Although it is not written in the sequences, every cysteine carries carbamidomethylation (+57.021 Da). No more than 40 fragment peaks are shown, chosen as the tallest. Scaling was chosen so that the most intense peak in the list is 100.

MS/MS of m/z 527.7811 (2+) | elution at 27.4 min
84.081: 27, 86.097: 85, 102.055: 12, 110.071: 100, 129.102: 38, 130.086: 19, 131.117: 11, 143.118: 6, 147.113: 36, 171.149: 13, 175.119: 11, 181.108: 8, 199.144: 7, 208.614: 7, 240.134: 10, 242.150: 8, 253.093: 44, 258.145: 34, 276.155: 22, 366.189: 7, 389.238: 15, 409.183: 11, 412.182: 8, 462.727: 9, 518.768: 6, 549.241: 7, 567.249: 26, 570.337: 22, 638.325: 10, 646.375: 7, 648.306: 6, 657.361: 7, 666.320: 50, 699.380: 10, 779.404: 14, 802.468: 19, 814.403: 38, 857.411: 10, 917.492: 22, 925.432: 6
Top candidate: HDGVSAVIEK
Confidence: 0.99
PTMs: none | Formula: C45H75N13O16 | Calculated mass: 1053.5455 Da | Bonds covered: 7 of 9 | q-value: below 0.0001 | Source protein: Protein PhoH2 (RAM_41480, A0A9R0P5L8) | Species: Amycolatopsis mediterranei
Fragment assignments: 84.081: Imm-K-NH3; 86.097: Imm-L/I; 102.055: Imm-E; 110.071: Imm-H; 129.102: y1-H2O; 130.086: y1-NH3; 147.113: y1; 253.093: b2; 258.145: y2-H2O; 276.155: y2; 389.238: y3; 409.183: b4; 549.241: b6-H2O; 567.249: b6; 638.325: a7; 646.375: y6; 648.306: b7-H2O; 666.320: b7; 779.404: b8; 802.468: y8; 917.492: y9

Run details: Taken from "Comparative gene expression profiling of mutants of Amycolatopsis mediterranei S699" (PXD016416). The sample is from Amycolatopsis mediterranei S699. Experimental condition: material: cells. The protein sample was treated with trypsin for digestion. Spectra were acquired on Q Exactive.